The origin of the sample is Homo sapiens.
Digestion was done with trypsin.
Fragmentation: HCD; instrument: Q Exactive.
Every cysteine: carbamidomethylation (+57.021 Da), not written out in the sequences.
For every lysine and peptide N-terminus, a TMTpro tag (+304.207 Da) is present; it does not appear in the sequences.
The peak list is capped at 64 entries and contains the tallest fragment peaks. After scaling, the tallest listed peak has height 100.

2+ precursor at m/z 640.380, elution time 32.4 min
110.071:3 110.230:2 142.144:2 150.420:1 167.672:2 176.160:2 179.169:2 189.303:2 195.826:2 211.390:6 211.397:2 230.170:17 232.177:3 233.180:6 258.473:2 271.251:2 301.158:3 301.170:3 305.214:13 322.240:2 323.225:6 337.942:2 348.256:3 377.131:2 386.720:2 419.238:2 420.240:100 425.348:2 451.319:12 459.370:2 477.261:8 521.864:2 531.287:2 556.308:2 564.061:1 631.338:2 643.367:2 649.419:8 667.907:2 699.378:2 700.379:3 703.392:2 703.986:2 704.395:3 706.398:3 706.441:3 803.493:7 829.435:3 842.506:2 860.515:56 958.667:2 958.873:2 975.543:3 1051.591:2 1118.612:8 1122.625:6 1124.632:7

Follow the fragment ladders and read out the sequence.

At charge 2+, a precursor m/z of 640.380 gives a neutral mass of 1278.745 Da.

Starting from water plus a proton (19.018), the y series reads from the C-terminus:
y1 451.319: +432.301 = K(+304.21)
y3 649.419: +198.100 = possibly P + T
y4 706.441: +57.022 = G
y5 803.493: +97.052 = P
y6 860.515: +57.022 = G
Subtract the last y ion from the whole peptide (MH+): 419.24 = a mass that would fit D, after taking off the terminal +304.21

b series from the N-terminal end, starting value H+ (1.007):
b1 420.240: +419.233 = a mass that would fit D, after taking off the terminal +304.21
b2 477.261: +57.021 = G
b4 631.338: +154.077 = possibly G + P
b6 829.435: +198.097 = possibly P + T
Step from the last b ion to MH+ less water: 432.31 = K(+304.21)

Result: <419.233>GPG<198.097>K, incomplete where a mass is shown.

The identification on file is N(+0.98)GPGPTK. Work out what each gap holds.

- (+304.21)-N(+0.98): calculated 419.234, observed 419.233
- PT: calculated 198.100, observed 198.097
The whole peptide comes to 1278.743 Da, against 1278.745 measured.

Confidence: very strong, 98%
Fragment ions:
ion	m/z
tag ion	305.214
b1	420.240
y1	451.319
b2	477.261
b3-H2O	556.308
b4	631.338
y3	649.419
y4	706.441
y5	803.493
b6	829.435
y6-H2O	842.506
y6	860.515